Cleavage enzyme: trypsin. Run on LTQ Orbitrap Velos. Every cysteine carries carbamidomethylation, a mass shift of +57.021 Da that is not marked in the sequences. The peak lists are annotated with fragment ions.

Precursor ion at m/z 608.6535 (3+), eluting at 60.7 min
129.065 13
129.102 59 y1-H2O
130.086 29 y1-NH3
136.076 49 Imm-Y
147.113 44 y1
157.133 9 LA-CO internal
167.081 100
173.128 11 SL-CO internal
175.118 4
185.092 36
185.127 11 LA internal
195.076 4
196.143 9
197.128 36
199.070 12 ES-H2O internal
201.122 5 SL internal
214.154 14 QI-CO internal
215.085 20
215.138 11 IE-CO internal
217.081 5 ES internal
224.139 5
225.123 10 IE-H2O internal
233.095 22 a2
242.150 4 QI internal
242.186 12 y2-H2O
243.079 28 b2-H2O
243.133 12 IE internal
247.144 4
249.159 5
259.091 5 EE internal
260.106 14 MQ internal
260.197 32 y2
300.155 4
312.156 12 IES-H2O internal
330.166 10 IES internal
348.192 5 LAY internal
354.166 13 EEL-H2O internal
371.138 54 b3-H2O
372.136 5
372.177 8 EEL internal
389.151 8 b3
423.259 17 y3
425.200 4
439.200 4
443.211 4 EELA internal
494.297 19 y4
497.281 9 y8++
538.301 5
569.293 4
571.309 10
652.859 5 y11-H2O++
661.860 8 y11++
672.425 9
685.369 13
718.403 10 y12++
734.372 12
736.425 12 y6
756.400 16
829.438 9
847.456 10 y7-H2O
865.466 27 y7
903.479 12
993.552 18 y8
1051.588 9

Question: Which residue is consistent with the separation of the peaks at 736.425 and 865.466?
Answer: They sit 129.041 apart, and that matches glutamate (E) (residue mass 129.043).

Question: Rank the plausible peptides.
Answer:
1. EMQIESLKEELAYLK	99%

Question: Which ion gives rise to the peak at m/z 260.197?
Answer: The ion at m/z 260.197 is y2, corresponding to the last 2 residues (LK), charge 1+.

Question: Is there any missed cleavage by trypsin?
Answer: Yes, 1: after K8.

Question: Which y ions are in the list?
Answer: y1, y2, y3, y4, y6, y7, y8, y11 and y12.

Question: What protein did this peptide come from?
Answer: Keratin, type I cytoskeletal 14 (KRT14, P02533), residues 236 to 250.